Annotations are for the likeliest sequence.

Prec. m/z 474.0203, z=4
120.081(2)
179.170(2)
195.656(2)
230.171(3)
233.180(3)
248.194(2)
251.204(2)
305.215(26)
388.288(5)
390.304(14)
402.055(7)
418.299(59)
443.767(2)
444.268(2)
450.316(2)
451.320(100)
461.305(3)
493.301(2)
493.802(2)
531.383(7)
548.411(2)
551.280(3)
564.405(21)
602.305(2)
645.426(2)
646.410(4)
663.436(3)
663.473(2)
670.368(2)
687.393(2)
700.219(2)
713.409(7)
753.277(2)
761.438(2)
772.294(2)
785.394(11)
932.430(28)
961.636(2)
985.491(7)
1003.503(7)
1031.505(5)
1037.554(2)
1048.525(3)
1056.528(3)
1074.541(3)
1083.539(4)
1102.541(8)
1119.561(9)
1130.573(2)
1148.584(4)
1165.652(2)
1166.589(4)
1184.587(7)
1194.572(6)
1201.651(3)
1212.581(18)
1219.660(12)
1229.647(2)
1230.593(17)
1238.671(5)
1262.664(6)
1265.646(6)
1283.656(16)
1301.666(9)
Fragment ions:
| m/z | ion |
|---|---|
| 451.320 | y(1) |
| 418.299 | b(1) |
| 932.430 | b(5) |
| 305.215 | intact tag |
| 564.405 | y(2) |
| 1212.581 | b(8)-H2O |
| 1230.593 | b(8) |
| 390.304 | a(1) |
| 785.394 | b(4) |
| 1102.541 | b(7) |
| 402.055 | internal-DD[Cation:Al]M[Oxidation] |
| 531.383 | b(2) |
| 1003.503 | a(6) |
| 1031.505 | b(6) |
| 646.410 | b(3) |
| 1166.589 | b(8)-CH4SO |
| 1074.541 | a(7) |
| 663.473 | y(3) |
| 961.636 | y(6) |
| 1229.647 | y(8)-H2O |
Interpretation: [TMTpro]-LIDDM[Oxidation]VAQVLK[TMTpro] and an aluminium ion in place of three protons (+23.958 Da), position not fixed by the fragments
Confidence: 0.90

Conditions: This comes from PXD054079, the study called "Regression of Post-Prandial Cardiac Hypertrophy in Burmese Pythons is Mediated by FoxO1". The material is from Python bivittatus. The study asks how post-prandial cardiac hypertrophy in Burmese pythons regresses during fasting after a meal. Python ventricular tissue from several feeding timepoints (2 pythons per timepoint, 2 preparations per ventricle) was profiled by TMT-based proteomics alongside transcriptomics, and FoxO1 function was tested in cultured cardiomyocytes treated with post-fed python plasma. Conditions of this sample: material: heart ventricle tissue; mixed: pooled feeding timepoints (TMT multiplex). Proteolysis: trypsin. MS used: Q Exactive HF-X. Fragment m/z values are singly charged equivalents where a charge could be assigned, and as recorded otherwise.